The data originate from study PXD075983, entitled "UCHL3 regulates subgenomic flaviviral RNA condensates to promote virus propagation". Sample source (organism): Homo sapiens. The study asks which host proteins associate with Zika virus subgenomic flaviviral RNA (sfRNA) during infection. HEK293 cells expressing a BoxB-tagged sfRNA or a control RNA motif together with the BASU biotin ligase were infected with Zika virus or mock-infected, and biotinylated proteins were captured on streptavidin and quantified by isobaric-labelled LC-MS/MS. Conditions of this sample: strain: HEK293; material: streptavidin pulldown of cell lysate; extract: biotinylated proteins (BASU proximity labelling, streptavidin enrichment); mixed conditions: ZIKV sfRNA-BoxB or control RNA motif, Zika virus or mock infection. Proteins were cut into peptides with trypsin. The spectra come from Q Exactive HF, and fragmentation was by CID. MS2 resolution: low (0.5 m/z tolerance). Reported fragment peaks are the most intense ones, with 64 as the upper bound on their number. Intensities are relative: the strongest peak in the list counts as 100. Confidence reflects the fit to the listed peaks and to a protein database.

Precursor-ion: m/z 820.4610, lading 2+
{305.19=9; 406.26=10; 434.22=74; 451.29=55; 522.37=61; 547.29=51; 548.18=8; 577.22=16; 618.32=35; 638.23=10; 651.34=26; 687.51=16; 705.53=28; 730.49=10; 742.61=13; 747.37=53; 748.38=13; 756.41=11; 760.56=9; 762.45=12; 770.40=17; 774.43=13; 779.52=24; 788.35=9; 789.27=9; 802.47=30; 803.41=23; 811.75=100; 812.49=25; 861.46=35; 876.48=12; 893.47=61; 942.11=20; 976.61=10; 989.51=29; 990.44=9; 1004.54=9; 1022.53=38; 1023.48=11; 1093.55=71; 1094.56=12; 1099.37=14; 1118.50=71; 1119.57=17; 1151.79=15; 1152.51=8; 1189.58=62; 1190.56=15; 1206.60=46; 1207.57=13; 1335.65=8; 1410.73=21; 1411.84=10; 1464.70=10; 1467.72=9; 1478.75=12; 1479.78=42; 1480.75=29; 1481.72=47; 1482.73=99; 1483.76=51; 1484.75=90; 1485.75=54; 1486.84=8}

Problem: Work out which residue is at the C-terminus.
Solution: Lysine, K.

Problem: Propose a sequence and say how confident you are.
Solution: [TMTpro]-EIAENQEAK[TMTpro] [0.99]

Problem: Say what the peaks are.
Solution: 811.75 (parent-H2O(2+)) | 434.22 (b1) | 1118.50 (b7) | 1093.55 (y7) | 1189.58 (b8) | 522.37 (y2) | 893.47 (y5) | 451.29 (y1) | 747.37 (b4) | 547.29 (b2) | 1206.60 (y8) | 1022.53 (y6) | 861.46 (b5) | 618.32 (b3) | 989.51 (b6) | 651.34 (y3) | 779.52 (y4) | 1119.57 (b7 isotope) | 1190.56 (b8 isotope) | 1207.57 (y8 isotope) | 748.38 (b4 isotope) | 762.45 (y4-NH3) | 876.48 (y5-NH3) | 1094.56 (y7 isotope) | 1023.48 (y6 isotope) | 406.26 (a1) | 1004.54 (y6-H2O) | 990.44 (b6 isotope) | 548.18 (b2 isotope)